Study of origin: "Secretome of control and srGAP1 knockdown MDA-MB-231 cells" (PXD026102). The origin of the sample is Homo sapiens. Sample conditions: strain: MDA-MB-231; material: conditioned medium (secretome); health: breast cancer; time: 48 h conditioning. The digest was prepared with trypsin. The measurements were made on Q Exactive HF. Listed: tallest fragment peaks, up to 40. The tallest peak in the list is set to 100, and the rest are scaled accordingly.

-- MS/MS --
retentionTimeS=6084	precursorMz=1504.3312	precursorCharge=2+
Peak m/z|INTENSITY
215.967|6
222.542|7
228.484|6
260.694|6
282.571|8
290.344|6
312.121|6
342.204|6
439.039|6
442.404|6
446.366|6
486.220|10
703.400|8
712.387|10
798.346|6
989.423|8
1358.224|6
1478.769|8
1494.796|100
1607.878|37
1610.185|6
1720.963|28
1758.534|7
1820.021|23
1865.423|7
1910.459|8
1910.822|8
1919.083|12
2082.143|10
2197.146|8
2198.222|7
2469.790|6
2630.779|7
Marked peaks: 1494.796 -> y13 | 1607.878 -> y14 | 1720.963 -> y15 | 1820.021 -> y16 | 1919.083 -> y17 | 2082.143 -> y18 | 486.220 -> b5 | 342.204 -> internal LLD
Top candidate: VEAEGVLLDYVVLLPSAYYEAALLQLR [fairly confident, 90%]
Elemental formula: C141H223N31O41
Mass error: +5.3 ppm
From protein: Laminin subunit alpha-5 (LAMA5, O15230)
Species: Homo sapiens
Neutral mass: 3006.648 Da
Order not shown by the fragments: V1-G5, V6-D9, P15-R27